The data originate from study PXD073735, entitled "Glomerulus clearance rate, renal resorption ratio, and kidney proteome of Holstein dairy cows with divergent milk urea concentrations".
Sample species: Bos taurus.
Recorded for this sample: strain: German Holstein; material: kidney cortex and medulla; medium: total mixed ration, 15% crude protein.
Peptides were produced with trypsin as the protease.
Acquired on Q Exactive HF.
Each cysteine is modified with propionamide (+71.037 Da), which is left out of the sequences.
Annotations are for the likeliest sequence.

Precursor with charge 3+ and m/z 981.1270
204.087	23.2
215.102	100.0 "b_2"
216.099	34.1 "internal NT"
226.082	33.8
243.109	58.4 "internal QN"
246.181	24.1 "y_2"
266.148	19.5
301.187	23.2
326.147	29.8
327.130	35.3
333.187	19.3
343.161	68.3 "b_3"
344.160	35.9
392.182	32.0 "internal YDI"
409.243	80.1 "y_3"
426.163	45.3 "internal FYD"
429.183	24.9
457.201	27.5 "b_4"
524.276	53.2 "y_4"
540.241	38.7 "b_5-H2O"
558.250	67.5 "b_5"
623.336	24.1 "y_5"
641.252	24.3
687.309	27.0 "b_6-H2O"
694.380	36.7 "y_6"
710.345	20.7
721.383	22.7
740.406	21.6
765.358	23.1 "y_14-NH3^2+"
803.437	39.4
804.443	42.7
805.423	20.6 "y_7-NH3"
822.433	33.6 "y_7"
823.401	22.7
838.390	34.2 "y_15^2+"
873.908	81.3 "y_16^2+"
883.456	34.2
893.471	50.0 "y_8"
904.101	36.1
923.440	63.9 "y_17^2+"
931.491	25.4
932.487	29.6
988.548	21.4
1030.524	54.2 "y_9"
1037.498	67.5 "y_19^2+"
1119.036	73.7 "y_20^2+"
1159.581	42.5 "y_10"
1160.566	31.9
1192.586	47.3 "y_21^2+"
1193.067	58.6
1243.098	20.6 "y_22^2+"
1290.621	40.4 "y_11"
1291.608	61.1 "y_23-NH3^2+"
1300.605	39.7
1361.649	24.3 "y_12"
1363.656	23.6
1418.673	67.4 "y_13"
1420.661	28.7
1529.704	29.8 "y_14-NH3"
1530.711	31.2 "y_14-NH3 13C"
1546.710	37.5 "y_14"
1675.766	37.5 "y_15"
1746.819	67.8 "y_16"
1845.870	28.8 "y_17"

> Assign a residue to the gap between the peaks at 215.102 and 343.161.
That is a gap of 128.059, so it matches glutamine (Q) (residue mass 128.059).

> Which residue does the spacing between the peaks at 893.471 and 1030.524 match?
The observed gap, 137.053, agrees with the residue mass of histidine (H), 137.059.

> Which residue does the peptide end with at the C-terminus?
Lysine [K].

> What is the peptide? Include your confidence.
DVQNTFYDIVAEQGAMEHAQAVDYVK, 0.99

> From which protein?
NADPH--cytochrome P450 reductase (POR, Q3SYT8), residues 639 to 664.